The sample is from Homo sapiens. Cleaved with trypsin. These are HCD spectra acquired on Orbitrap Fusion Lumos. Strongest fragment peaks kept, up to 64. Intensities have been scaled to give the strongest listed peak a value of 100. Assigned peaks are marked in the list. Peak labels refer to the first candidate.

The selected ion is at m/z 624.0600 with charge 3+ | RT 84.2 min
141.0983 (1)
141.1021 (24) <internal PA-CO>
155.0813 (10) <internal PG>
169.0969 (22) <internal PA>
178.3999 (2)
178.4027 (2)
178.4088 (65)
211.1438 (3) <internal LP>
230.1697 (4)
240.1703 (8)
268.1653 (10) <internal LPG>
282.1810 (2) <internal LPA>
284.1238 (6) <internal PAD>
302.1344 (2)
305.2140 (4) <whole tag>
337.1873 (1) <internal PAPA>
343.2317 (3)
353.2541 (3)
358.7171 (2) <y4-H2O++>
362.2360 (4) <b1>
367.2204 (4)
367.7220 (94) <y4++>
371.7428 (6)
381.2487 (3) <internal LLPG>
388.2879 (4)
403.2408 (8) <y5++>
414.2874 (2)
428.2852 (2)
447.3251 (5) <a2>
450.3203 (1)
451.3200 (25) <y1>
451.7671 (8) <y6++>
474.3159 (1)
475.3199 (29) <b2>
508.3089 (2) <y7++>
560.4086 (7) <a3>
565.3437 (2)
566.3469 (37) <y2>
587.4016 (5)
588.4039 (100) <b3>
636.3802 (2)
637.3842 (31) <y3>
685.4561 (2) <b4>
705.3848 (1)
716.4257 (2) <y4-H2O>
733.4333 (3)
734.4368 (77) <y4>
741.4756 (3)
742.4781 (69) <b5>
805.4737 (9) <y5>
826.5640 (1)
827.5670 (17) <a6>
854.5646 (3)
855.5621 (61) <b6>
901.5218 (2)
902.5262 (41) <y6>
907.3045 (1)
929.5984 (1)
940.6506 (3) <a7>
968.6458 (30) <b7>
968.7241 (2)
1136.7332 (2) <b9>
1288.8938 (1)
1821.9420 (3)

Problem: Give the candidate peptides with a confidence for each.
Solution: [TMTpro]-GLLPGLLPAPADK[TMTpro]
Assignment confidence: 0.99

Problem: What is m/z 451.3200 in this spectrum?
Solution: Assignment for m/z 451.3200: y1, i.e. the last residue (K), charge 1+.

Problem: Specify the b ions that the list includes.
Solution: b1, b2, b3, b4, b5, b6, b7 and b9.

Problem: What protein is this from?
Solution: Enhancer of mRNA-decapping protein 4 (EDC4, Q6P2E9), residues 679 to 691.